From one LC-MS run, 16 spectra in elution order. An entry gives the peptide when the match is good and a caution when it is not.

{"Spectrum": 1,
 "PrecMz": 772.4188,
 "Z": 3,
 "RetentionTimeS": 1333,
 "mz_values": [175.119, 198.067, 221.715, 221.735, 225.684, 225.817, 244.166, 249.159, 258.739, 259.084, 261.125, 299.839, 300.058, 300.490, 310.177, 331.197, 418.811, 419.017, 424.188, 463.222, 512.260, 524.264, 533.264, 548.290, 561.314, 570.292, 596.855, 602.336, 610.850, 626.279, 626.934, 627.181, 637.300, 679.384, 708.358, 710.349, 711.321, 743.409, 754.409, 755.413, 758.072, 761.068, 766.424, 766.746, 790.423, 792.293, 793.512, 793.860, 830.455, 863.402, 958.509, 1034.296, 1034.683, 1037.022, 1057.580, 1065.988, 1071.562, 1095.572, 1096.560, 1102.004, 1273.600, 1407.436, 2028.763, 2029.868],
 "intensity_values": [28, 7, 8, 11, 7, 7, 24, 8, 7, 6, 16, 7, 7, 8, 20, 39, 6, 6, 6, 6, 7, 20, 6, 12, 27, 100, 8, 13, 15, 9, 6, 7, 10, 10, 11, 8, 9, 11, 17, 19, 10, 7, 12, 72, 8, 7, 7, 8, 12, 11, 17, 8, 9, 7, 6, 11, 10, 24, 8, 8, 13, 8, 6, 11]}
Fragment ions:
ion	m/z
y1 +R	175.119
y6	743.409
y7 +S	830.455
y8 +Q	958.509
y9 +H	1095.572
y9++	548.290
b9++	561.314
b10++ +V	610.850
b11++ +H	679.384
y18-NH3++	1071.562
b10-NH3++	602.336
parent-H2O+++	766.424
parent-NH3+++	766.746
Putative IDs: {"RRLEQSTLHVHQSQQQALR": "90%"}
Modifications: none; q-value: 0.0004

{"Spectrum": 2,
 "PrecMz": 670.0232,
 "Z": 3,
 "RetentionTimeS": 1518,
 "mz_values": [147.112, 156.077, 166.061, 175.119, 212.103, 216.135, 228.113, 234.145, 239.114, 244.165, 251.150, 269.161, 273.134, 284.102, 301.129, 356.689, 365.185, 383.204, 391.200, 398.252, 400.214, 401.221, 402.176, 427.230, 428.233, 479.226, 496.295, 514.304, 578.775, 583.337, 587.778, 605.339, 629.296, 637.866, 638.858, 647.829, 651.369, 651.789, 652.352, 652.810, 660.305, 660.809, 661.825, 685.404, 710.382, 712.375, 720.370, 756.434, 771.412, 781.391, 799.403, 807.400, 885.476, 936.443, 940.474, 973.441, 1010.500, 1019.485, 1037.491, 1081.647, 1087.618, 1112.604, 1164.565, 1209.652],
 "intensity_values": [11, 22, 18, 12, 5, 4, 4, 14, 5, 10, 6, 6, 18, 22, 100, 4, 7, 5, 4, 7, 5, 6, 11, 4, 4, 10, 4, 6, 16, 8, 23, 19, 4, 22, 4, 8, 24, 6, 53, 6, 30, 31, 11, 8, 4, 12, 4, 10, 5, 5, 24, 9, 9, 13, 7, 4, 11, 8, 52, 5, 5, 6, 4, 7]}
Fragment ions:
ion	m/z
y1 +K	147.112
y2 +P	244.165
y7	685.404
y8 +A	756.434
y9 +E	885.476
y12 +GGL	1112.604
y13 +P	1209.652
y13++	605.339
b4	398.252
b6 +GQ	583.337
b7 +E	712.375
b7++	356.689
b8 +S	799.403
b8++	400.214
b11 +PGG	1010.500
b8-H2O	781.391
b8-H2O++	391.200
b10-NH3	936.443
a8	771.412
PGG internal	212.103
Putative IDs: {"RAAVGQESPGGLEAGNAKAPK": "99%"}
Modifications: none; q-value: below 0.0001
Looks chimeric with: YHTESLQNMSK (2+), giving y2 234.145, b2 301.129, y3 365.185, b3 402.176, y4 479.226, y6 720.370, y7 807.400, b8 973.441, y9 1037.491

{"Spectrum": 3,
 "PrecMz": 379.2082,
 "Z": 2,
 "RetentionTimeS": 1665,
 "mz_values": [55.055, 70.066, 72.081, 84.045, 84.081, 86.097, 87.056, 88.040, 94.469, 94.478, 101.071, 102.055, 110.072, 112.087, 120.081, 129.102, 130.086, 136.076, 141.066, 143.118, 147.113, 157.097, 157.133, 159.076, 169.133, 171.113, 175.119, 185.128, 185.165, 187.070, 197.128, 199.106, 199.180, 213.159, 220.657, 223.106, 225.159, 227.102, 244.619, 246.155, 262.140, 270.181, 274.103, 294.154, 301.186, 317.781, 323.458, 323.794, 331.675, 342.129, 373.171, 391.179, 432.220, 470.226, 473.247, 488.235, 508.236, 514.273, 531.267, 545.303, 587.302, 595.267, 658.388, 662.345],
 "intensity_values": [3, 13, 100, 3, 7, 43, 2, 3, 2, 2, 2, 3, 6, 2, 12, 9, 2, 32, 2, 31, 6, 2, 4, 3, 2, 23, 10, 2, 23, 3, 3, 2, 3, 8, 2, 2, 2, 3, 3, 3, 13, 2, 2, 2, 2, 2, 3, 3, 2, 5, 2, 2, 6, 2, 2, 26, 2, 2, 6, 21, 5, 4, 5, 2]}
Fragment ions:
ion	m/z
y1 +K	147.113
y2 +D	262.140
y3 +E	391.179
y4 +P	488.235
y4++	244.619
y5 +V	587.302
y5++	294.154
b2 +GL	171.113
b3 +V	270.181
y1-H2O	129.102
y1-NH3	130.086
y3-H2O	373.171
y4-H2O	470.226
a2	143.118
VP-CO internal	169.133
LV-CO internal	185.165
VP internal	197.128
PE-CO internal	199.106
LV internal	213.159
PE internal	227.102
PED internal	342.129
imm. P	70.066
imm. V	72.081
imm. E-H2O	84.045
imm. K-NH3	84.081
imm. L/I	86.097
imm. D	88.040
imm. E	102.055
Putative IDs: {"GLVPEDK": "98%"}
Modifications: none; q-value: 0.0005

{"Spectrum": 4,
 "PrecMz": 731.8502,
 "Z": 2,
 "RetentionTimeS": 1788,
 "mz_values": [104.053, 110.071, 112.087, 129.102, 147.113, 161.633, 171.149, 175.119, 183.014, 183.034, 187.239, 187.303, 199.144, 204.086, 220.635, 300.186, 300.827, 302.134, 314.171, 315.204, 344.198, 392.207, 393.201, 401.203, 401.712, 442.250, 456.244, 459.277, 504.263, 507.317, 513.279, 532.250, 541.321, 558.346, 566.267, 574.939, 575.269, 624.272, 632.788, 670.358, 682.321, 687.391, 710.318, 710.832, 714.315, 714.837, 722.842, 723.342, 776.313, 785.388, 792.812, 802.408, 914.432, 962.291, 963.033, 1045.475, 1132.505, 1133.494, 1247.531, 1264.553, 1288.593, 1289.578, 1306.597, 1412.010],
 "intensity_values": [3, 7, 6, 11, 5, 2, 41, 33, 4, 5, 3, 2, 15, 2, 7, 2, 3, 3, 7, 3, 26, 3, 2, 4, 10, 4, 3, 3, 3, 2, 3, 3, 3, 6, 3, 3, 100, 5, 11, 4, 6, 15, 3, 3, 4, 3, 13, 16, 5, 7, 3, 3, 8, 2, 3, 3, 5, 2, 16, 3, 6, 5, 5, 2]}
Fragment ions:
ion	m/z
y1 +R	175.119
y3 +QR	459.277
y4 +V	558.346
y5 +E	687.391
y6 +D	802.408
y6++	401.712
y9++ +SME	575.269
y10 +D	1264.553
y10++	632.788
y11++ +V	682.321
b2 +VV	199.144
b3 +D	314.171
b4 +S	401.203
b5 +M	532.250
b7 +ED	776.313
b11	1288.593
y3-NH3	442.250
y4-NH3	541.321
y5-NH3	670.358
y6-NH3	785.388
y6-NH3++	393.201
y7-NH3	914.432
y8-NH3	1045.475
y9-H2O++	566.267
y10-NH3	1247.531
y10-NH3++	624.272
a2	171.149
parent-H2O++	722.842
parent-NH3++	723.342
VDS internal	302.134
EVQR internal	513.279
imm. M	104.053
imm. R-NH3	112.087
Putative IDs: {"VVDSMEDEVQRR": "99%"}
Modifications: none; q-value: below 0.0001

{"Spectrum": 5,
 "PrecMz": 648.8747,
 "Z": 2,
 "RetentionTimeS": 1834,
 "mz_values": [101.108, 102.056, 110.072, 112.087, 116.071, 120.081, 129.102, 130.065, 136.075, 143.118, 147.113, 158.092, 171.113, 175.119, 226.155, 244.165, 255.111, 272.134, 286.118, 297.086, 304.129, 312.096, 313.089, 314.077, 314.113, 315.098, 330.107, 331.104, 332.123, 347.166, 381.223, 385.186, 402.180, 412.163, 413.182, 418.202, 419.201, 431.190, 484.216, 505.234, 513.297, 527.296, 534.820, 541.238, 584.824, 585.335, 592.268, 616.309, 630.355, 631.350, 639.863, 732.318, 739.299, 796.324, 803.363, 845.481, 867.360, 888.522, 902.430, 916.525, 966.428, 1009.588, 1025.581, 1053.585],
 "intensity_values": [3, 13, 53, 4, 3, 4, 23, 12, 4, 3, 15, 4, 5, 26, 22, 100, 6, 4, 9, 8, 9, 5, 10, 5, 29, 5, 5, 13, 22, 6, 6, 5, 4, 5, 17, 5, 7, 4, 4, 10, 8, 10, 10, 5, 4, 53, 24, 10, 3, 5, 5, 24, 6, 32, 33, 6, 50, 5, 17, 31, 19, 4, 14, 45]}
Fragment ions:
ion	m/z
y1 +K	147.113
y2 +P	244.165
y3 +H	381.223
y9++	534.820
b7	845.481
b8 +A	916.525
b9 +H	1053.585
b9++	527.296
y1-H2O	129.102
y2-H2O	226.155
parent-H2O++	639.863
imm. K	101.108
imm. H	110.072
imm. R-NH3	112.087
imm. Y	136.075
Putative IDs: {"LDRLAYIAHPK": "99%"}
Modifications: none; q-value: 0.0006

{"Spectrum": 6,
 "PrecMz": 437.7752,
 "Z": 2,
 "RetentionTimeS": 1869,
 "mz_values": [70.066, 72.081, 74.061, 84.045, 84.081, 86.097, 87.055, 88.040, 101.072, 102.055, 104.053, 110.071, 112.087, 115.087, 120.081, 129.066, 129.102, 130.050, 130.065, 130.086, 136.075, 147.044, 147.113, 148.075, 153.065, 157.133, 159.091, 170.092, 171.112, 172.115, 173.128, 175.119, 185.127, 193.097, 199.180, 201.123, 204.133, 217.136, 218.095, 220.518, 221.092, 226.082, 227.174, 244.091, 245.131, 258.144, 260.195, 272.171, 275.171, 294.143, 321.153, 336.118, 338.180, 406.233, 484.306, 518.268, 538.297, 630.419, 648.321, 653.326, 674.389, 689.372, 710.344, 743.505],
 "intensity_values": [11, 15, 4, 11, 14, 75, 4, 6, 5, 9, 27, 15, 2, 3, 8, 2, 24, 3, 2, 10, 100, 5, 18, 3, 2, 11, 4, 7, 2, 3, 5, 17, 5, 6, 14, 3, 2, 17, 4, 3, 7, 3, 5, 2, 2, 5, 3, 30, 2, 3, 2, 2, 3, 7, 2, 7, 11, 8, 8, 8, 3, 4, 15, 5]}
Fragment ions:
ion	m/z
y1 +K	147.113
y2 +L	260.195
y5 +KEI	630.419
y6 +L	743.505
b2 +ML	245.131
y1-H2O	129.102
y1-NH3	130.086
y4-H2O	484.306
a2	217.136
imm. E-H2O	84.045
imm. K-NH3	84.081
imm. L/I	86.097
imm. E	102.055
imm. M	104.053
Putative IDs: {"MLKEILK": "90%"}
Modifications: none; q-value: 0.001
Looks chimeric with: YGDSLYR (2+), giving y1 175.119, b2 221.092, b3 336.118, y2 338.180, y4 538.297, y5 653.326, y6 710.344

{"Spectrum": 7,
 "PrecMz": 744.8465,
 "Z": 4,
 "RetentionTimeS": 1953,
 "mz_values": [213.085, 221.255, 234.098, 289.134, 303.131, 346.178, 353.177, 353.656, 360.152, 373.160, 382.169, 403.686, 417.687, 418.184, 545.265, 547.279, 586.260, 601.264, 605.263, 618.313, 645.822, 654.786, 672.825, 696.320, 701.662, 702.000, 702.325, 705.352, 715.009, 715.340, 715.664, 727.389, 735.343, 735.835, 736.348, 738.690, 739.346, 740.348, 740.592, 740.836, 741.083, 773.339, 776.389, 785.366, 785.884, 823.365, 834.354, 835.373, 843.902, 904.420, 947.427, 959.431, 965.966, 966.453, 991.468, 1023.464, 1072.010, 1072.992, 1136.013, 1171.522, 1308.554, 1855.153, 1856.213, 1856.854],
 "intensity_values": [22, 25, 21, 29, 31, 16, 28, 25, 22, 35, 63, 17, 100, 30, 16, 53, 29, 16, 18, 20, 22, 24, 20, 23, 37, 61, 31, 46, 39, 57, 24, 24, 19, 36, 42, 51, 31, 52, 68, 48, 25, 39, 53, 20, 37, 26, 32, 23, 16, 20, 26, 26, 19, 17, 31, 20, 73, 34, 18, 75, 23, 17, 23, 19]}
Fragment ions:
ion	m/z
y7	773.339
y9 +SV	959.431
y11 +PD	1171.522
y11++	586.260
y12++ +H	654.786
y18++	965.966
y19++ +D	1023.464
y20++ +P	1072.010
y20+++	715.009
y21+++ +A	738.690
y22++ +G	1136.013
y26+++	904.420
b6	605.263
b6++	303.131
b7++ +T	353.656
b8++ +G	382.169
b9 +A	834.354
b9++	417.687
b12+++ +PDA	373.160
b16++	785.366
b21+++	702.325
b22+++ +V	735.343
parent-H2O++++	740.348
parent-NH3++++	740.592
PD internal	213.085
y20+++ M+1	715.340
Putative IDs: {"HGAVCHTGAPDATLHTVHPDSVSSSYSSR": "99%"}
Modifications: none; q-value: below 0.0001

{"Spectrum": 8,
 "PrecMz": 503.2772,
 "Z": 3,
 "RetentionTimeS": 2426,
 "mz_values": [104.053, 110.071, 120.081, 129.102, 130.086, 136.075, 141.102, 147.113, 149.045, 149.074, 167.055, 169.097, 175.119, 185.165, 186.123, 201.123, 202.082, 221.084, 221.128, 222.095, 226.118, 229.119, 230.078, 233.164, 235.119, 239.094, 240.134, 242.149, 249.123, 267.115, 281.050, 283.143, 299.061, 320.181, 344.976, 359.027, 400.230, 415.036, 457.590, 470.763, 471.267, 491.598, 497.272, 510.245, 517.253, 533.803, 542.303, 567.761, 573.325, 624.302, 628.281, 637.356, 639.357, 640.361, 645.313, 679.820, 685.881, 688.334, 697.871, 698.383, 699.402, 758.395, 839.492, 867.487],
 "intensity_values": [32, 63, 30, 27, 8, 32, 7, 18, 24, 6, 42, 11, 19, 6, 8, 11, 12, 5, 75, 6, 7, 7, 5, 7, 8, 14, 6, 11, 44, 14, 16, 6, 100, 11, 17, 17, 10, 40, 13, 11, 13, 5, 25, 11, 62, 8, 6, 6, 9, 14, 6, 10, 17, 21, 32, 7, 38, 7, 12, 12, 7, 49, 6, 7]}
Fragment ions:
ion	m/z
y1 +K	147.113
y9++	533.803
y11++ +NV	640.361
y12++ +D	697.871
b2 +LD	229.119
y1-H2O	129.102
y1-NH3	130.086
a2	201.123
parent-H2O+++	497.272
imm. H	110.071
Putative IDs: {"LDNVLLDRDGHIK": "70%"}
Looks chimeric with: LFRPPSPAPAAPGAR (3+), giving y1 175.119, y4 400.230, y5 471.267, y6 542.303, y7 639.357

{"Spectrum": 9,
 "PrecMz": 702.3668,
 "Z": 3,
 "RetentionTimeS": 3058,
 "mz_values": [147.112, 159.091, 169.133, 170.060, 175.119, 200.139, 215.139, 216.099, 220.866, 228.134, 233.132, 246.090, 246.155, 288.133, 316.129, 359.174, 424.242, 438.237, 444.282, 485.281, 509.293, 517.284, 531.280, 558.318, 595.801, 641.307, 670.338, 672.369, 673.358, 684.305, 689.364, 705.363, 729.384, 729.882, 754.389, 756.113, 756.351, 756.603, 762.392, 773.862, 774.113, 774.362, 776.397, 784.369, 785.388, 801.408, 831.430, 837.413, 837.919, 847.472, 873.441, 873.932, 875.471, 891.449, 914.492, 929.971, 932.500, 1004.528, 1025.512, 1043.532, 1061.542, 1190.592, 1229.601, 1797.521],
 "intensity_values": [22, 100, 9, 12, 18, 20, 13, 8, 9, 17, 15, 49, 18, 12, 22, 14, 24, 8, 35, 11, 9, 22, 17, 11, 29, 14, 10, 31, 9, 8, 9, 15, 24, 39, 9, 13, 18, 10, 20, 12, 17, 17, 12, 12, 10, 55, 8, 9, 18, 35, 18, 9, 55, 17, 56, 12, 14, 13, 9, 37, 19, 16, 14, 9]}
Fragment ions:
ion	m/z
y1 +K	147.112
y4 +PTV	444.282
y5 +N	558.318
y6 +N	672.369
y7 +E	801.408
y8 +I	914.492
y9 +E	1043.532
y10 +W	1229.601
b6	705.363
b7 +G	762.392
b8 +L	875.471
b8++	438.237
b9 +W	1061.542
b9++	531.280
b10 +E	1190.592
b10++	595.801
b16++	929.971
y7-NH3	784.369
y9-H2O	1025.512
a8	847.472
WE-CO internal	288.133
WE internal	316.129
imm. W	159.091
Putative IDs: {"RKGFSEGLWEIENNPTVK picked at isotope +1": "90%"}
Modifications: none
Looks chimeric with: MNLASEPQEVLHIGSAHNR (3+), giving y1 175.119, b2 246.090, b3 359.174, y6 641.307, y7 754.389, y8 891.449

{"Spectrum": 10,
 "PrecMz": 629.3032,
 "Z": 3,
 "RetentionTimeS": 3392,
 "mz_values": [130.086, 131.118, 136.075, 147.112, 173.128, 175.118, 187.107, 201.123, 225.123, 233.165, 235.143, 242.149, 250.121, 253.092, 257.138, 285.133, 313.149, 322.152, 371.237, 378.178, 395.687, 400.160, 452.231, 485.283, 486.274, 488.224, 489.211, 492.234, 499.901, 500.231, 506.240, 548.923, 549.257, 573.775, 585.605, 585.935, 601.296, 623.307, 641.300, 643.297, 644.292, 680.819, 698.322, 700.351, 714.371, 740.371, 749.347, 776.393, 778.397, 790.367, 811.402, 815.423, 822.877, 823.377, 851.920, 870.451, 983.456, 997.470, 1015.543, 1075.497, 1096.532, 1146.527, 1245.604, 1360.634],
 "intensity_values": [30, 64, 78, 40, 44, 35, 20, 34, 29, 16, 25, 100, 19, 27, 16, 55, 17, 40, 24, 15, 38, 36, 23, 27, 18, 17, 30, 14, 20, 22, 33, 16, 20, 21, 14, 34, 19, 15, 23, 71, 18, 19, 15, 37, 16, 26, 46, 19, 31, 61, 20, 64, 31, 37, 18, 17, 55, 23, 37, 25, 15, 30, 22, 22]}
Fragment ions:
ion	m/z
y1 +K	147.112
y2 +C	250.121
y3 +Q	378.178
y4 +Q	506.240
y5 +H	643.297
y5++	322.152
y6 +F	790.367
y6++	395.687
y7++ +I	452.231
y9 +GD	1075.497
y10 +A	1146.527
y10++	573.775
y11 +V	1245.604
y11++	623.307
y12 +D	1360.634
y12++	680.819
y13++ +H	749.347
y13+++	499.901
y14++ +F	822.877
y14+++	548.923
b2 +LQ	242.149
b5 +FHD	641.300
b6 +V	740.371
b7 +A	811.402
b9 +GD	983.456
b9++	492.234
b10 +I	1096.532
y1-NH3	130.086
y4-NH3	489.211
b2-NH3	225.123
HD internal	253.092
FH-CO internal	257.138
FH internal	285.133
FHD internal	400.160
y13+++ M+1	500.231
y14+++ M+1	549.257
y14++ M+1	823.377
Putative IDs: {"LQFHDVAGDIFHQQCK": "99%"}
Modifications: none; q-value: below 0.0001

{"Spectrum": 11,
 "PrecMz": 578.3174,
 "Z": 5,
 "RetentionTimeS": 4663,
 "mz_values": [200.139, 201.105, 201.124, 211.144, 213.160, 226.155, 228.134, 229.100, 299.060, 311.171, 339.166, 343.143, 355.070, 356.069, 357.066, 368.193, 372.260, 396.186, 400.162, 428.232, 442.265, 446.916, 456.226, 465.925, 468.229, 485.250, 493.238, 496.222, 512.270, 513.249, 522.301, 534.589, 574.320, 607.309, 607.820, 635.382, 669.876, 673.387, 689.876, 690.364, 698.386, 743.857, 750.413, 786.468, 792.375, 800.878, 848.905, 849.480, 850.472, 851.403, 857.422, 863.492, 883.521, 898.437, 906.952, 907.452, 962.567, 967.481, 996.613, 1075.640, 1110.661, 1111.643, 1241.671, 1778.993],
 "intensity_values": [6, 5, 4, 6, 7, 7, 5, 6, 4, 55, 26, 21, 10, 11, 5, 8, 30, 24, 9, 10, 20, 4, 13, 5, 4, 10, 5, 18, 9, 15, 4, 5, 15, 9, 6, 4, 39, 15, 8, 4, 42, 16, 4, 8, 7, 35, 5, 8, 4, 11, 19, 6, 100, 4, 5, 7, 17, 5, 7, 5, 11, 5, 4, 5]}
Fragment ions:
ion	m/z
y9++	607.309
y12++ +GTD	743.857
y13++ +N	800.878
y14++ +L	857.422
y15++ +V	906.952
b2 +IS	201.124
b5 +AIH	522.301
b6 +I	635.382
b8 +LD	863.492
b9 +V	962.567
b10 +L	1075.640
y13-NH3++	792.375
y14-NH3++	848.905
y15-NH3++	898.437
y15++ M+1	907.452
Putative IDs: {"ISAIHILDVLVLNGTDVREQHFNQR": "90%"}
Modifications: none; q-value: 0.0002

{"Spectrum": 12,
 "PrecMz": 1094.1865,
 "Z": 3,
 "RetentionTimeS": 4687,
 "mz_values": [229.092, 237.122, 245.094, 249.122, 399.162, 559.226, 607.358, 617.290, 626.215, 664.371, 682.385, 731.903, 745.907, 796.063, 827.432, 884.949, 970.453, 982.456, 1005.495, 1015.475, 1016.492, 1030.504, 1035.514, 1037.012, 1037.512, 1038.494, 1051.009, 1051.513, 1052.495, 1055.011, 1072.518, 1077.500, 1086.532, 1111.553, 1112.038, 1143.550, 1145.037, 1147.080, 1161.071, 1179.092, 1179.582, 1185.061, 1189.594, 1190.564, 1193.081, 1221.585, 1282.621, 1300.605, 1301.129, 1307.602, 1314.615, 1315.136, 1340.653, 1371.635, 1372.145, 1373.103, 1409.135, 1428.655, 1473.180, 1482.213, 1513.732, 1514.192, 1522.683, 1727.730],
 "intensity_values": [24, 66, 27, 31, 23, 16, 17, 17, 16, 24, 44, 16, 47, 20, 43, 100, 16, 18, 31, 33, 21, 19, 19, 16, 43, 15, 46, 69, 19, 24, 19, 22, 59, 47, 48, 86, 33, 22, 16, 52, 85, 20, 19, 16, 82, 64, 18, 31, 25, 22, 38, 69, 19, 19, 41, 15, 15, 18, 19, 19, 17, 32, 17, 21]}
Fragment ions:
ion	m/z
y2 +FA	237.122
b6	682.385
b10++	607.358
b11++ +N	664.371
b12++ +Y	745.907
b13++ +Y	827.432
b14++ +D	884.949
b16++ +M[Oxidation]N	1015.475
b17++ +A	1051.009
b18++ +A	1086.532
b19++ +N	1143.550
b20++ +V	1193.081
b21++ +G	1221.585
b22++ +W	1314.615
b23++ +N	1371.635
b24++ +N	1428.655
b26++ +ST	1522.683
b18-H2O++	1077.500
b26-H2O++	1513.732
b26-NH3++	1514.192
NN internal	229.092
TF internal	249.122
b17++ M+1	1051.513
b23++ M+1	1372.145
Putative IDs: {"LRISPDRVYINYYDM[Oxidation]NAANVGWNNSTFA": "99%"}
Modifications: oxidation on M15; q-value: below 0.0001

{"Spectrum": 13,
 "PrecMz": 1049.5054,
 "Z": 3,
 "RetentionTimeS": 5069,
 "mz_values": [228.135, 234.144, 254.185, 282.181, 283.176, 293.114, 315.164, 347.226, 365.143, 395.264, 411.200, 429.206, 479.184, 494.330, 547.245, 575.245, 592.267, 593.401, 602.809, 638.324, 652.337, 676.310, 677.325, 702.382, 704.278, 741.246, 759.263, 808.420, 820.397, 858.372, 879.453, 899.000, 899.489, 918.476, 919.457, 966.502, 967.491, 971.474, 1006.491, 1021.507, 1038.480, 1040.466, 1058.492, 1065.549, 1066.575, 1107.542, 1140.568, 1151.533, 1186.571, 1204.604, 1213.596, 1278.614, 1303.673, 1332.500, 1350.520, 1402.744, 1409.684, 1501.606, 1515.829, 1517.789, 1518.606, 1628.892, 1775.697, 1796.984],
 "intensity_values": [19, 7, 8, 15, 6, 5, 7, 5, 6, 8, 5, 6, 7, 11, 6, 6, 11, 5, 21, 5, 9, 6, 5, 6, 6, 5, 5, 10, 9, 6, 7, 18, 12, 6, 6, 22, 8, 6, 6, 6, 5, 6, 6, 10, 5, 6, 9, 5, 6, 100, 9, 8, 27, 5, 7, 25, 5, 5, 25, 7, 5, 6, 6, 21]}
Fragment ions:
ion	m/z
y2 +SK	234.144
y3 +L	347.226
y7	820.397
y8 +V	919.457
y9 +S	1006.491
y10 +T	1107.542
y11 +P	1204.604
y11++	602.809
y12 +V	1303.673
y12++	652.337
y13 +V	1402.744
y14 +I	1515.829
y15 +I	1628.892
y17 +PA	1796.984
y17++	899.000
y22++	1213.596
b2 +IN	228.135
b3 +S	315.164
b4 +N	429.206
b5 +Y	592.267
b11	1350.520
b13 +PA	1518.606
y11-H2O	1186.571
b4-H2O	411.200
b5-NH3	575.245
b6-NH3	704.278
b11-H2O	1332.500
b13-NH3	1501.606
PAI internal	282.181
SNY internal	365.143
PAII internal	395.264
NSNY internal	479.184
PAIIV internal	494.330
PAIIVV internal	593.401
Putative IDs: {"INSNYEFCDTYPAIIVVPTSVKDDDLSK": "90%"}
Modifications: none; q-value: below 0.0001

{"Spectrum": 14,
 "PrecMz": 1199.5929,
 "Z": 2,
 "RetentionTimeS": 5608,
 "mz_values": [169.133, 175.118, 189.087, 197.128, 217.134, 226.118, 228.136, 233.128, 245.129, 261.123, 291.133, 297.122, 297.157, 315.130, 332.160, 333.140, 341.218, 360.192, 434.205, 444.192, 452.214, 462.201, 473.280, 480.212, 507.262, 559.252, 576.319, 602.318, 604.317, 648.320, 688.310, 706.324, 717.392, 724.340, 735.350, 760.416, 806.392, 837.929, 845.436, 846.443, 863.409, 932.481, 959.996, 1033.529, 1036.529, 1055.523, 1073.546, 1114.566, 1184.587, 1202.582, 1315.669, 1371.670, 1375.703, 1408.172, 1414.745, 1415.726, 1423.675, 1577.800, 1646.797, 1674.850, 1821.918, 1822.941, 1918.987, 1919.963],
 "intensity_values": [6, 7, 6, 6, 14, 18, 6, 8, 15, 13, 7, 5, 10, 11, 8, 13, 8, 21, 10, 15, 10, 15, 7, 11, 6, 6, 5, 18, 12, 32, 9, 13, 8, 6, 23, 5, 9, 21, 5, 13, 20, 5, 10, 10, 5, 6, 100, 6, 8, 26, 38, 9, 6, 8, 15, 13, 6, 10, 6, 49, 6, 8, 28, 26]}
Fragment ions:
ion	m/z
y6	648.320
y7 +S	735.350
y8 +A	806.392
y9 +G	863.409
y11 +PL	1073.546
y12 +E	1202.582
y13 +L	1315.669
y14 +V	1414.745
y15 +Y	1577.800
y16 +P	1674.850
y16++	837.929
y17 +F	1821.918
y18 +P	1918.987
y18++	959.996
y19++ +F	1033.529
b2 +ST	189.087
b4 +GS	333.140
b5 +F	480.212
b7 +PF	724.340
y11-H2O	1055.523
y12-H2O	1184.587
b4-H2O	315.130
b5-H2O	462.201
b6-H2O	559.252
b7-H2O	706.324
a5	452.214
FP-CO internal	217.134
PY-CO internal	233.128
FP internal	245.129
PY internal	261.123
SFP internal	332.160
PYV internal	360.192
FPYV internal	507.262
PYVLE internal	602.318
PFPYVL internal	717.392
Putative IDs: {"STGSFPFPYVLEPLGASPSETSK": "99%"}
Modifications: none; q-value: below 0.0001

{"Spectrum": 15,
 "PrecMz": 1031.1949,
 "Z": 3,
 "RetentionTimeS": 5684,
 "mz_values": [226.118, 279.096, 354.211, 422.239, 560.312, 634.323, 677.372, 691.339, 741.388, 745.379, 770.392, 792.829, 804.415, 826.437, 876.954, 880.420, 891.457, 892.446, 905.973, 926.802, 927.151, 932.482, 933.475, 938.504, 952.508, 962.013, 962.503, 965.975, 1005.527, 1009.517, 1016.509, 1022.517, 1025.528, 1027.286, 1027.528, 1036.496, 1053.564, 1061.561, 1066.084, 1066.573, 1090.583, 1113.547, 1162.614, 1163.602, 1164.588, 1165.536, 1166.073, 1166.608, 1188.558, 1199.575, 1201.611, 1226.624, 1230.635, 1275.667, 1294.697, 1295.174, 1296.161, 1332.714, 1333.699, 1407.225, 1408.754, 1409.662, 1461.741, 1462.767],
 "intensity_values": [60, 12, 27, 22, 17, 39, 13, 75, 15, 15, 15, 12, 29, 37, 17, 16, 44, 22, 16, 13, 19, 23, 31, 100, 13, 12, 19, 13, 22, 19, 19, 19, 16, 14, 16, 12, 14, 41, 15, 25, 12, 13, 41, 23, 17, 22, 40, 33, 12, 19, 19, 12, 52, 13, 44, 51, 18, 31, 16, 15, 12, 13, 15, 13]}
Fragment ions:
ion	m/z
y3 +FQK	422.239
y5 +PD	634.323
y6 +G	691.339
y7 +I	804.415
y8 +S	891.457
y10 +GL	1061.561
y11 +T	1162.614
y13 +GL	1332.714
y14 +E	1461.741
y19++	1066.084
y23++	1294.697
y25++ +PQ	1407.225
y25+++	938.504
b2 +YD	279.096
b10	1230.635
b14++	880.420
parent-NH3+++	1025.528
PQK internal	354.211
Putative IDs: {"YDPQKEAELRTWIEGLTGLSIGPDFQK": "99%"}
Modifications: none; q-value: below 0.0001

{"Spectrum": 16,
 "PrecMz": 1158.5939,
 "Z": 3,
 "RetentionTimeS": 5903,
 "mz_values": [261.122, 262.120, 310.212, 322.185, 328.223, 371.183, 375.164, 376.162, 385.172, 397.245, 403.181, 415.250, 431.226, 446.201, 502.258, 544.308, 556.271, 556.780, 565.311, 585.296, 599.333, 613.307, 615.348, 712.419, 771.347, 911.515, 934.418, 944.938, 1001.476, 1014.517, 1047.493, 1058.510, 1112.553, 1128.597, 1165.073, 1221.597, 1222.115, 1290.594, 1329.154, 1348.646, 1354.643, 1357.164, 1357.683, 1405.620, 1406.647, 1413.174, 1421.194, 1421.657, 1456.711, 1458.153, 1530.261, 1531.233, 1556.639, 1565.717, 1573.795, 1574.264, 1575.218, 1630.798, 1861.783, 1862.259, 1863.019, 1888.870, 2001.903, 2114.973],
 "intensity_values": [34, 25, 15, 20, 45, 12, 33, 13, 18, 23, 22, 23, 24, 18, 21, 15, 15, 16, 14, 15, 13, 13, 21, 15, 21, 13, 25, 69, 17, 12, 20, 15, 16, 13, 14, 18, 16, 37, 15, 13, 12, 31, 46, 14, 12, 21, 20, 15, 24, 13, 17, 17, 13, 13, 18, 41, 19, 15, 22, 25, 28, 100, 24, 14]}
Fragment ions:
ion	m/z
y5	585.296
y7 +GE	771.347
y8 +Y	934.418
y9 +L	1047.493
y11 +GW	1290.594
y12 +D	1405.620
y16	1888.870
y16++	944.938
y17 +I	2001.903
y17++	1001.476
y20++ +TLL	1165.073
y21++ +I	1221.597
y24++ +GDV	1357.164
y25++ +Q	1421.194
y26++ +A	1456.711
y27++ +F	1530.261
y28++ +S	1573.795
b3 +TLL	328.223
b4 +S	415.250
y24-NH3++	1348.646
b3-H2O	310.212
b4-H2O	397.245
b5-H2O	544.308
b6-H2O	615.348
b10-H2O	1014.517
b11-NH3	1128.597
Putative IDs: {"TLLSFAQGDVITLLIPEEKDGWLYGEHDVSK": "90%"}
Modifications: none; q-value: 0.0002

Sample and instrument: Organism(s): Homo sapiens. Recorded for this sample: strain: HEK293; material: cell lysate; extract: GFP-Trap affinity pull-down. Cleaved with trypsin. The fragmentation method was HCD, and the measurements were made on Q Exactive HF-X.